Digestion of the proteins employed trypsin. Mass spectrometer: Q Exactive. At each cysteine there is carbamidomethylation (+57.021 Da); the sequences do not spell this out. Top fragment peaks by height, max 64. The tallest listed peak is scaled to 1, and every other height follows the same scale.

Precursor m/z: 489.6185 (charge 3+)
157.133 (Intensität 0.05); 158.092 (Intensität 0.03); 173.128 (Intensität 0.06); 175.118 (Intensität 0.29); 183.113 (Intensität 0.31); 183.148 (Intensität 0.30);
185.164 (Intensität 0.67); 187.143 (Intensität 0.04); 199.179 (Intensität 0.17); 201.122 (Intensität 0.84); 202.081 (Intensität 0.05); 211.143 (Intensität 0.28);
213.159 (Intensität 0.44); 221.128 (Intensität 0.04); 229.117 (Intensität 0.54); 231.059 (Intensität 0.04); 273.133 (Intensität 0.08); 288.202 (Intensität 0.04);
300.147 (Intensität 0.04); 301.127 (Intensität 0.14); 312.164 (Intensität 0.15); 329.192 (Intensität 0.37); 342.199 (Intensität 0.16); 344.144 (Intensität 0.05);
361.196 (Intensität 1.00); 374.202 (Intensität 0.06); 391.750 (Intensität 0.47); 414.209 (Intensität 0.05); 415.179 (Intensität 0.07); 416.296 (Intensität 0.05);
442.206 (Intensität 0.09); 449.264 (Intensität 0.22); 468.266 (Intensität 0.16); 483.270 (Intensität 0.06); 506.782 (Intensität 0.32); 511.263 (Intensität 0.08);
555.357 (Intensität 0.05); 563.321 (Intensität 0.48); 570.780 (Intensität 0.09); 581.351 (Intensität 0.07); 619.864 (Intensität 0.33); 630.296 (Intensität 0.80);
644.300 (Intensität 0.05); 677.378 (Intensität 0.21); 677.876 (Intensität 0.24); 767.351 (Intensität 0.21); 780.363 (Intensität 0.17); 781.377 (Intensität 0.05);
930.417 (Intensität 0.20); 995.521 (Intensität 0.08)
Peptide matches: {"IDLIDDALLRPGR": "about even", "LDILDDALIRPGR": "about even"}
The I/L forms fit the peaks equally well.
Measured neutral mass: 1465.834 Da
Explained peaks (best match):
201.122	a(2)+
229.117	b(2)+
563.321	y(10)++
391.750	y(7)++
329.192	y(3)+
619.864	y(11)++
506.782	y(9)++
175.118	y(1)+
677.876	y(12)++ isotope
449.264	y(8)++
677.378	y(12)++
342.199	b(3)+
468.266	y(4)-NH3+
312.164	y(3)-NH3+
995.521	y(9)-NH3+
581.351	y(5)-NH3+
415.179	IDDA internal
344.144	IDD internal
231.059	DD internal
158.092	y(1)-NH3+